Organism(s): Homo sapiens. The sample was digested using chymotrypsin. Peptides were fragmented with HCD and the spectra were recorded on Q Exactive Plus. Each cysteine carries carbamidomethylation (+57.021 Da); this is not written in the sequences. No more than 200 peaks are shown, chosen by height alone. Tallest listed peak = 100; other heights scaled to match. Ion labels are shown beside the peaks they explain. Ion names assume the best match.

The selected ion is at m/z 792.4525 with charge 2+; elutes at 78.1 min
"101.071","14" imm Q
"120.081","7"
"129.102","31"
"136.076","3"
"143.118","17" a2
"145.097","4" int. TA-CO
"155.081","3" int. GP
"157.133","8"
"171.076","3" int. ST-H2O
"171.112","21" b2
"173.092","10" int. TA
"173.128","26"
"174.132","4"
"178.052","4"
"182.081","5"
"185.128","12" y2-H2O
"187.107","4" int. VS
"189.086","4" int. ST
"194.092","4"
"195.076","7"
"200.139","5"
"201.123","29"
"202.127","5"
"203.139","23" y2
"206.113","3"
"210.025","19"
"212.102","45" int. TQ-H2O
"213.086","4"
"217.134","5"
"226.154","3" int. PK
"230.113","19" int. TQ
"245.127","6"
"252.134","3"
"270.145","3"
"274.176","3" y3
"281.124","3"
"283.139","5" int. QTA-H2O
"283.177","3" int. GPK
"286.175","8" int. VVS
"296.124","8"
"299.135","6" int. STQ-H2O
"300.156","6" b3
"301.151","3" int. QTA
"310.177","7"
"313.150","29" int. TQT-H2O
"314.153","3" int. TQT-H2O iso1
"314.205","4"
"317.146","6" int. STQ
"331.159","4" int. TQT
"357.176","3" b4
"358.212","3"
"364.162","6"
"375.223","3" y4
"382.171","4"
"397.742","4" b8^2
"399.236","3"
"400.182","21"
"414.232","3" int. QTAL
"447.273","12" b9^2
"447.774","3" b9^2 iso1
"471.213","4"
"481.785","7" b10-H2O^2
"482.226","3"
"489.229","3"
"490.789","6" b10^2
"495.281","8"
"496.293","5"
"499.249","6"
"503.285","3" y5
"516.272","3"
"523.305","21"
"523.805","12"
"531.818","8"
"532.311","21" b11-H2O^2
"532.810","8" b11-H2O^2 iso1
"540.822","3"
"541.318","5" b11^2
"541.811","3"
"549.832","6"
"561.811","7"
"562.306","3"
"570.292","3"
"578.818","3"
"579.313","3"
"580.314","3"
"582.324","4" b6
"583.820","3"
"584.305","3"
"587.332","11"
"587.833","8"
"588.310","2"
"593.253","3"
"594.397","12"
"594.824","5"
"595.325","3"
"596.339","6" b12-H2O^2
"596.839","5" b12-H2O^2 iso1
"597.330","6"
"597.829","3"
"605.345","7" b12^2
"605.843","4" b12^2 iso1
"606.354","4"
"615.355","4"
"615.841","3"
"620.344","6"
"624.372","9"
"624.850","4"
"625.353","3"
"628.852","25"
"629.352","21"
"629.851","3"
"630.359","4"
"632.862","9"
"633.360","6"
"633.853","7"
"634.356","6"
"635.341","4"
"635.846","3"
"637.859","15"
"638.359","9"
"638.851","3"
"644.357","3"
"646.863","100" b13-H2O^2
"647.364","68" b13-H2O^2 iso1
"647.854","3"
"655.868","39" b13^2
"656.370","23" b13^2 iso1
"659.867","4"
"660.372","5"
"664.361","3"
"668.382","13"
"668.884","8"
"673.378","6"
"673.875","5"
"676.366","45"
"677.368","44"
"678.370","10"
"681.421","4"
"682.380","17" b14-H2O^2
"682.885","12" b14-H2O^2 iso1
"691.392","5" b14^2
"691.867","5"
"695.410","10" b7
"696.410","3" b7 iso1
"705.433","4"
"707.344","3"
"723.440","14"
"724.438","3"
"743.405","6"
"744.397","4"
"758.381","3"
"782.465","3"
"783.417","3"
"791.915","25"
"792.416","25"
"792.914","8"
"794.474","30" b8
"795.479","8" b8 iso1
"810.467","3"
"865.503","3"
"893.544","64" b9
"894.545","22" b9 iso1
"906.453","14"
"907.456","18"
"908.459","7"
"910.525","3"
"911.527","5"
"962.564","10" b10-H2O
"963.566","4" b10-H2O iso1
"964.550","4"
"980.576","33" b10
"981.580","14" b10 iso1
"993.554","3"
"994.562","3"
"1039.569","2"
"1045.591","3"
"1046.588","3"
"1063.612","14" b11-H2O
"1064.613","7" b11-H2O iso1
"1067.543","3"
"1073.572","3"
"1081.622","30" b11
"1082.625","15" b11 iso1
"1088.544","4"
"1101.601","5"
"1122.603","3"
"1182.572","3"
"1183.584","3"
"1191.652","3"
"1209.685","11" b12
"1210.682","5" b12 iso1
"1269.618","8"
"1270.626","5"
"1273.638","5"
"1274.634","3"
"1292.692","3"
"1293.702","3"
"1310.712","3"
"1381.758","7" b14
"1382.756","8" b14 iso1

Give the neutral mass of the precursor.
Multiplying (m/z − 1.00728) by 2 gives a neutral mass of 1582.890 Da.

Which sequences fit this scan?
AVEGPKLVVSTQTALA
Assignment confidence: 0.99
Other possibilities: none found